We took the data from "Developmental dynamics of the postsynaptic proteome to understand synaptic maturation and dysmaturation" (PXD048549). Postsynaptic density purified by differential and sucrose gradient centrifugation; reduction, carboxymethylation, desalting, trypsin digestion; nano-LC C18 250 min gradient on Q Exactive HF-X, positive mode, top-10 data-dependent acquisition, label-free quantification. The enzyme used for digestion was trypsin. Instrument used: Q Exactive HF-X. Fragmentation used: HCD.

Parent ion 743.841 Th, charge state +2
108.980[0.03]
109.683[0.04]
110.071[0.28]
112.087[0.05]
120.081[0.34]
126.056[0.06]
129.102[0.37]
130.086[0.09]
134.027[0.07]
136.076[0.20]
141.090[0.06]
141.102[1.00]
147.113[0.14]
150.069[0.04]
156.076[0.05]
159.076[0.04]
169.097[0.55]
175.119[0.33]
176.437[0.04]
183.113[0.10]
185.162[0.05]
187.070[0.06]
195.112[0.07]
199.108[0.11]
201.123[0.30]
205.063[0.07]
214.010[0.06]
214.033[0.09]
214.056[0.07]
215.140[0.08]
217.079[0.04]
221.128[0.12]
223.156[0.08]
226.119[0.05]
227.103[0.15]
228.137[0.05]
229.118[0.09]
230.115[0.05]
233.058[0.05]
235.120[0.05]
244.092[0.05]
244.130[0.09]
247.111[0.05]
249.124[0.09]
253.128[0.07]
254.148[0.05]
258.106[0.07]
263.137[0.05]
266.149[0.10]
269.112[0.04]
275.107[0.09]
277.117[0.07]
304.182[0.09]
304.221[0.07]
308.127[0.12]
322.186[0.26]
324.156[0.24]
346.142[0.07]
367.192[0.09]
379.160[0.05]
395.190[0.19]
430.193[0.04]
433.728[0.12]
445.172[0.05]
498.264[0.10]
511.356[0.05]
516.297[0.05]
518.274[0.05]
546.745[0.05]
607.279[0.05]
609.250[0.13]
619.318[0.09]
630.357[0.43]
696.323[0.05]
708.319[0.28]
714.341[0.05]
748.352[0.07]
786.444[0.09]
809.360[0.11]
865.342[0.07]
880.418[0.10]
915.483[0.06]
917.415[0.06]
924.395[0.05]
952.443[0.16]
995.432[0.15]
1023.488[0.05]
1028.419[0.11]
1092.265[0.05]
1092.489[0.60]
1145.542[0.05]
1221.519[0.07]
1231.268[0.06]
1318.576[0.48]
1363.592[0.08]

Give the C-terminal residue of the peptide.
K = lysine.

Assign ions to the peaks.
129.102 y1-H2O, 130.086 y1-NH3, 141.102 a2, 147.113 y1, 169.097 b2, 266.149 b3, 308.127 y2, 324.156 PPE internal, 379.160 y3, 395.190 b4, 546.745 y10++, 609.250 y5, 708.319 y13++, 809.360 y7, 924.395 y8, 995.432 y9, 1092.489 y10, 1221.519 y11, 1318.576 y12

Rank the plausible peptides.
APPEPADSLTEAC(+58.01)K
Confidence: very strong, 99%

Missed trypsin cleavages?
Missed sites: 0.

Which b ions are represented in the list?
b2, b3 and b4.

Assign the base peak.
The annotation at m/z 141.102 is a2, which stands for the first 2 residues (AP), charge 1+, minus CO.

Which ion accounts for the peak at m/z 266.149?
m/z 266.149, ion b3, the first 3 residues (APP), charge 1+.